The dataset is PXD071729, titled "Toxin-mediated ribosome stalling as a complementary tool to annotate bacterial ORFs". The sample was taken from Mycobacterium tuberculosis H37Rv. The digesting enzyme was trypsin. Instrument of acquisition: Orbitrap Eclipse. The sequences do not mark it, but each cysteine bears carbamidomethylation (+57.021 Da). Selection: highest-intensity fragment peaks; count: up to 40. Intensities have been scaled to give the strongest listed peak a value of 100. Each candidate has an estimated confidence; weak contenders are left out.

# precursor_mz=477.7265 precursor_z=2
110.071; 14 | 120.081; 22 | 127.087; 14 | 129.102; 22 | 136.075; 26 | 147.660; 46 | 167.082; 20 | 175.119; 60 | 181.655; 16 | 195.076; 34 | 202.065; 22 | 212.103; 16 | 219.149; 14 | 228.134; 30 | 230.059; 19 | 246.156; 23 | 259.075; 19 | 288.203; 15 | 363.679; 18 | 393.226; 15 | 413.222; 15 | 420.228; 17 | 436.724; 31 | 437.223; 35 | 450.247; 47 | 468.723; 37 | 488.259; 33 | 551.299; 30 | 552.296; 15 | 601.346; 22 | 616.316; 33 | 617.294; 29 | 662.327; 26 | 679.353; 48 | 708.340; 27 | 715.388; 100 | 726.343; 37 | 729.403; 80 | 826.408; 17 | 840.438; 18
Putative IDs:
- QM(ox)QTGFAR	very high, 99%
Mods: oxidation on M2; Calculated mass: 953.4389 Da; Cleavages seen: 6 of 7; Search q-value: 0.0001; Protein's organism: Mycobacterium tuberculosis; Neutral mass: 953.438 Da
Peak assignments: 175.119 (y1), 246.156 (y2), 393.226 (y3), 450.247 (y4), 551.299 (y5), 679.353 (y6), 662.327 (y6-NH3), 212.103 (b2-CH4SO), 259.075 (b2-NH3), 468.723 (precursor-H2O²⁺), 120.081 (F immonium)